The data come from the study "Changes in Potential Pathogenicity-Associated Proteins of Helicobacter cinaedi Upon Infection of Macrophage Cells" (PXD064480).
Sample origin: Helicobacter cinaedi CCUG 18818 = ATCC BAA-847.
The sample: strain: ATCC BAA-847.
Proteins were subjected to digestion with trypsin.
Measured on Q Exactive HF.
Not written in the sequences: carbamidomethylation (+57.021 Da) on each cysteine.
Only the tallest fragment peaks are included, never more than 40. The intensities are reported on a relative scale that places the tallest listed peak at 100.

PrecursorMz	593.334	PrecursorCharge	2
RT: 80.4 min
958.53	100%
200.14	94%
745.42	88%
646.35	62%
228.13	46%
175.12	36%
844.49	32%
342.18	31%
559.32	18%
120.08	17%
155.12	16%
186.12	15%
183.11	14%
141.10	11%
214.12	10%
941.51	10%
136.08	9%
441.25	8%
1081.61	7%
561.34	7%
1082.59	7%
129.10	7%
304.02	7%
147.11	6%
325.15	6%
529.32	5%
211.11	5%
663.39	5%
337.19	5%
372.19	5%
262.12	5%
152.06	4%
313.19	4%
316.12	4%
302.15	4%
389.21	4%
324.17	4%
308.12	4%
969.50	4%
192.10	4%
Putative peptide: NINVVSGIVDR [0.99]
Modified residues: none | Elemental formula: C50H88N16O17 | Calculated monoisotopic mass: 1184.6513 Da | Share of listed intensity explained: 79% | Protein's organism: Helicobacter cinaedi | Precursor neutral mass: 1184.653 Da
Ion assignments: 175.12 is y1, 186.12 is internal-NV-CO, 200.14 is a2, 211.11 is b2-NH3, 214.12 is internal-NV, 228.13 is b2, 313.19 is internal-NVV, 324.17 is b3-H2O, 325.15 is b3-NH3, 342.18 is b3, 372.19 is y3-NH3, 389.21 is y3, 441.25 is b4, 559.32 is y5, 646.35 is y6, 745.42 is y7, 844.49 is y8, 941.51 is y9-NH3, 958.53 is y9